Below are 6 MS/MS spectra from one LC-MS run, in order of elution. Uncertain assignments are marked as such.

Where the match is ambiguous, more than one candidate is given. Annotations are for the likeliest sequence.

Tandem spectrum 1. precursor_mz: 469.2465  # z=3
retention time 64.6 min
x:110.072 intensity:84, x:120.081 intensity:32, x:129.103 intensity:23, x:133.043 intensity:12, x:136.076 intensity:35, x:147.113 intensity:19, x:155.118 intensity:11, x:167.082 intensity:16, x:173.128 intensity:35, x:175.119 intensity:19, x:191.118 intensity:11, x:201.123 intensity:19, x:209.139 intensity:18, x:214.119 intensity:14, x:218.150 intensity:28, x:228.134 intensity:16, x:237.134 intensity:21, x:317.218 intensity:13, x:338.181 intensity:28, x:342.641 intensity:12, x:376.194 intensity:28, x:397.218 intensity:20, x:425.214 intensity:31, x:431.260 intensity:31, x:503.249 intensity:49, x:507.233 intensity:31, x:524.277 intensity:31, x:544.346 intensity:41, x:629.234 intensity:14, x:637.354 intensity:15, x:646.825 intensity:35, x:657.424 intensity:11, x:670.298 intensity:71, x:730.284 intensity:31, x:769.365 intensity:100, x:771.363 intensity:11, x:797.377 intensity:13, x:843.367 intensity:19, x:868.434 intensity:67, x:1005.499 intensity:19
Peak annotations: 147.113 is y1+ +K | 218.150 is y2+ +A | 317.218 is y3+ +V | 431.260 is y4+ +N | 544.346 is y5+ +I | 657.424 is y6+ +L | 129.103 is y1-H2O+ | 201.123 is y2-NH3+ | 629.234 is b5-H2O+ | 730.284 is b6-H2O+ | 843.367 is b7-H2O+
Peptide matches:
  EMDRDTLINVAK at M+1 (99%)
Monoisotopic mass: 1403.7079 Da | Source protein: Uncharacterized protein (NEMVEDRAFT_v1g160314, A7RLY5)

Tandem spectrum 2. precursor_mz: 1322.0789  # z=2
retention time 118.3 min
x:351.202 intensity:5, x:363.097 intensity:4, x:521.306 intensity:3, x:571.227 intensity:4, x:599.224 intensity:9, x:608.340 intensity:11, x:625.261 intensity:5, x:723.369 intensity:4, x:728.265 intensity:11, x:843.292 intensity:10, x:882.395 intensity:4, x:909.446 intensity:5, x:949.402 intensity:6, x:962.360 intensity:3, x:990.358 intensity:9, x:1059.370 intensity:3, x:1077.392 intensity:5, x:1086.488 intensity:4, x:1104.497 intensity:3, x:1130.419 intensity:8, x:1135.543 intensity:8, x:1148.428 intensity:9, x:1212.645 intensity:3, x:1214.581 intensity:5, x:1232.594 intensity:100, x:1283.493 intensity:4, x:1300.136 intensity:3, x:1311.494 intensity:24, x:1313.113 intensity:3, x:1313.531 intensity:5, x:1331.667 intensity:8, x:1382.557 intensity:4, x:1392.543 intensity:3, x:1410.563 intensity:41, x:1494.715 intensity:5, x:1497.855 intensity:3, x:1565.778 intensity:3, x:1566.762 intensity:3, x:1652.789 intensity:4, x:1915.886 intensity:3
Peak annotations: 351.202 is y3+ +GFK | 521.306 is y5+ +GL | 608.340 is y6+ +S | 723.369 is y7+ +D | 909.446 is y8+ +W | 1135.543 is y10+ +PE | 1232.594 is y11+ +P | 1331.667 is y12+ +V | 1494.715 is y13+ +Y | 1565.778 is y14+ +A | 1652.789 is y15+ +S | 363.097 is b3+ +SC(cam)D | 599.224 is b5+ +VH | 728.265 is b6+ +E | 843.292 is b7+ +D | 990.358 is b8+ +F | 1077.392 is b9+ +S | 1148.428 is b10+ +A | 1311.494 is b11+ +Y | 1410.563 is b12+ +V | 1214.581 is y11-H2O+ | 1130.419 is b10-H2O+ | 1392.543 is b12-H2O+ | 571.227 is a5+ | 962.360 is a8+ | 1283.493 is a11+ | 625.261 is internal PPEWD
Peptide matches:
  SC(cam)DVHEDFSAYVPPEWDSGLGFK at M+1 (99%)
Monoisotopic mass: 2641.1431 Da | Source protein: RING-type E3 ubiquitin transferase (NEMVEDRAFT_v1g244505, A7SDG7)

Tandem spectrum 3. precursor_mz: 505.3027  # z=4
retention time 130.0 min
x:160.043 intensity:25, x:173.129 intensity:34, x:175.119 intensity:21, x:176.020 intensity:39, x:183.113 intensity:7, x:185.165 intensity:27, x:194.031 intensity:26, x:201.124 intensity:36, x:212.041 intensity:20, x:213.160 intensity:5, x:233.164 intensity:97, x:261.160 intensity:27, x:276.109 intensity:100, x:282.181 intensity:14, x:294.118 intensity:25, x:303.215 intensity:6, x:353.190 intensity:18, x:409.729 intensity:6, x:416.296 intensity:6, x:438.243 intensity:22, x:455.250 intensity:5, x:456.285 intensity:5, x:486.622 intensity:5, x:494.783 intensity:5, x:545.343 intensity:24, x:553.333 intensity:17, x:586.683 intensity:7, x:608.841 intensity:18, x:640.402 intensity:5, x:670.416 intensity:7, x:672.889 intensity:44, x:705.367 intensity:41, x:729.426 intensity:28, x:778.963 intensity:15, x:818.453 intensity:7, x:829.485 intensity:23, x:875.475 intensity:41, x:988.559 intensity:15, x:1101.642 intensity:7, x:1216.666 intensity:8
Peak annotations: 175.119 is y1+ +R | 303.215 is y2+ +K | 416.296 is y3+ +I | 545.343 is y4+ +E | 705.367 is y5+ +C(cam) | 353.190 is y5++ | 818.453 is y6+ +L | 409.729 is y6++ | 875.475 is y7+ +G | 438.243 is y7++ | 988.559 is y8+ +L | 494.783 is y8++ | 1101.642 is y9+ +L | 1216.666 is y10+ +D | 608.841 is y10++ | 672.889 is y11++ +K | 729.426 is y12++ +I | 486.622 is y12+++ | 778.963 is y13++ +V | 829.485 is y14++ +T | 553.333 is y14+++ | 261.160 is b2+ +FL | 233.164 is a2+ | 173.129 is internal VT-CO | 183.113 is internal VT-H2O | 185.165 is internal LV-CO | 201.124 is internal VT | 213.160 is internal LV | 456.285 is internal VIKD
Peptide matches:
  FLVTVIKDLLGLC(cam)EIKR at M+1 (99%)
Monoisotopic mass: 2016.1806 Da | Source protein: Exportin-1 (NEMVEDRAFT_v1g182854, A7RWU3)

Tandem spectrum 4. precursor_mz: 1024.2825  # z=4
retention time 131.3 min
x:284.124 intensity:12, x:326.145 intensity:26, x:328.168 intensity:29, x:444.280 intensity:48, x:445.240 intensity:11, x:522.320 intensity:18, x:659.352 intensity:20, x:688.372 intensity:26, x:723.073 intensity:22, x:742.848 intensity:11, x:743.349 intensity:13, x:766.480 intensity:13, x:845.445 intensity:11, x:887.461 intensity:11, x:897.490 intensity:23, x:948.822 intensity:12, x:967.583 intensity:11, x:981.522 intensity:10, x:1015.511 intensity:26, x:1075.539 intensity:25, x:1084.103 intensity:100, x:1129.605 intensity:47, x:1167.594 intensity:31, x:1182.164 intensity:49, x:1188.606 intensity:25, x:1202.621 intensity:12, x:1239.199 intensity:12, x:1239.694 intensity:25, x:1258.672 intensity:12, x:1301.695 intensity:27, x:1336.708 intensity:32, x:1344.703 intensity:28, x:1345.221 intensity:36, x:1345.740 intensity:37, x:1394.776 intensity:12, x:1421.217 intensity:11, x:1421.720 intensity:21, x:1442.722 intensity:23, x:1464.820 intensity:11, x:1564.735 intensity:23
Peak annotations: 444.280 is y4+ | 967.583 is y9+ | 1084.103 is y20++ | 723.073 is y20+++ | 1182.164 is y22++ +PV | 1239.199 is y23++ +N | 845.445 is b8+ | 328.168 is b3-H2O+ | 326.145 is internal NPN | 1239.694 is y23++ 13C
Peptide matches:
  LTMVVDVSC(cam)DIGNPNNPVPFIENATTPTKPVDVLPLSK at M+2 (30%)
  LTMVVDVSC(cam)DIGNPN(deam)NPVPFIENATTPTKPVDVLPLSK at M+1 (15%)
  LTMVVDVSC(cam)DIGNPNN(deam)PVPFIENATTPTKPVDVLPLSK at M+1 (10%)
  none of these (45%)
Either deamidation, or the instrument picked a heavier isotope.

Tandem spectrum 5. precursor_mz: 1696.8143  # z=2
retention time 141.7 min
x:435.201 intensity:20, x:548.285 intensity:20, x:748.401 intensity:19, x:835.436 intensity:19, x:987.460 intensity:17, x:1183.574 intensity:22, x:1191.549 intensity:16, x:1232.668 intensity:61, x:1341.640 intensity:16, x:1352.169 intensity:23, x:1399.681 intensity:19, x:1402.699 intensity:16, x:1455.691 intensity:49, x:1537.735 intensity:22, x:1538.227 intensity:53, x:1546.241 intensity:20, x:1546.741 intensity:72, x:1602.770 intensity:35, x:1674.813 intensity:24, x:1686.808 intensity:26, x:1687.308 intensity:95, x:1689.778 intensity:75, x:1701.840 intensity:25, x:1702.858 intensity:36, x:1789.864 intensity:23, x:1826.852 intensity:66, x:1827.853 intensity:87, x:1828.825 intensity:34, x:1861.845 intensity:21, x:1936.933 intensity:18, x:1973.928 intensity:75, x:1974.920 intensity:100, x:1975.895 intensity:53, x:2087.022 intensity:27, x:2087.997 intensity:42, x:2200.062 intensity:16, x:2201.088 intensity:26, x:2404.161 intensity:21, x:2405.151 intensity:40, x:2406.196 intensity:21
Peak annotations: 435.201 is y3+ +MER | 548.285 is y4+ +L | 748.401 is y6+ +SL | 835.436 is y7+ +S | 1183.574 is y11+ | 1341.640 is y13+ +GT | 1455.691 is y15+ +GG | 1602.770 is y16+ +F | 1689.778 is y17+ +S | 1826.852 is y18+ +H | 1973.928 is y19+ +F | 2087.022 is y20+ +I | 2200.062 is y21+ +L | 2404.161 is y23+ +GF | 1546.241 is y29++ | 987.460 is b9+ | 1191.549 is b11+ +GF | 1701.840 is b15+ | 1537.735 is y29-NH3++ | 1399.681 is b13-H2O+ | 1974.920 is b18-H2O+ | 1686.808 is precursor-H2O++ | 1687.308 is precursor-NH3++ | 1538.227 is y29-NH3++ 13C | 1546.741 is y29++ 13C | 1702.858 is b15+ 13C | 1827.853 is y18+ 13C | 2405.151 is y23+ 13C
Peptide matches:
  LADQC(cam)TGLQGFLIFHSFGGGTGSGFSSLLMER at M+2 (80%)
  LADQC(cam)TGLQ(deam)GFLIFHSFGGGTGSGFSSLLMER at M+1 (10%)
Either deamidation, or the instrument picked a heavier isotope.

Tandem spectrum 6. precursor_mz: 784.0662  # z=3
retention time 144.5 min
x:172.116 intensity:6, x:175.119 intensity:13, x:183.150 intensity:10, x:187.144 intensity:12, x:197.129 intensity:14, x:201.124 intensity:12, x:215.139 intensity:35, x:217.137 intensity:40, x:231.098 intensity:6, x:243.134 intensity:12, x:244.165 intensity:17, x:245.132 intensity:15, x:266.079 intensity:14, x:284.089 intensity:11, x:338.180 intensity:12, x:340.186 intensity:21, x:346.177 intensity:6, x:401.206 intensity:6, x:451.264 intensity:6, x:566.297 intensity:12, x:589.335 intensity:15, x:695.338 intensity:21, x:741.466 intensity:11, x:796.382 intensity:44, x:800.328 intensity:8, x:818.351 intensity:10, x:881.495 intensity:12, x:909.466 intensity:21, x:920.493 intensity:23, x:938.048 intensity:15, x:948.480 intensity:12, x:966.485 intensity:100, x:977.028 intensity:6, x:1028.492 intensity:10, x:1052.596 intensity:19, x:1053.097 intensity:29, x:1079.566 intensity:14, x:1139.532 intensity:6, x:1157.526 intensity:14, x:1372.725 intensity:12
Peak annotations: 175.119 is y1+ +R | 338.180 is y2+ +Y | 451.264 is y3+ +I | 566.297 is y4+ +D | 695.338 is y5+ +E | 796.382 is y6+ +T | 909.466 is y7+ +L | 966.485 is y8+ +G | 1079.566 is y9+ +L | 243.134 is b2+ +EI | 818.351 is b8+ | 1028.492 is b10+ +PL | 1157.526 is b11+ +E | 948.480 is y8-H2O+ | 800.328 is b8-H2O+ | 1139.532 is b11-H2O+ | 215.139 is a2+ | 231.098 is internal TE | 340.186 is internal PLE | 401.206 is internal GLTE
Peptide matches:
  EIATSNDSPLELLGLTEDIYR at M+1 (99%)
Monoisotopic mass: 2348.1747 Da | Source protein: 3-hydroxyisobutyrate dehydrogenase (NEMVEDRAFT_v1g238019, A7RG59)

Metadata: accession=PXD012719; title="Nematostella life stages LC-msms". Sample source (organism): Nematostella vectensis. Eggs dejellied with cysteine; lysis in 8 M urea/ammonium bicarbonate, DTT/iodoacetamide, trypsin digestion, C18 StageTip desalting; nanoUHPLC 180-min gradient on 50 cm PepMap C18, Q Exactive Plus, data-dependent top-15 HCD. The protease here was trypsin. The technique used to fragment the peptides was HCD.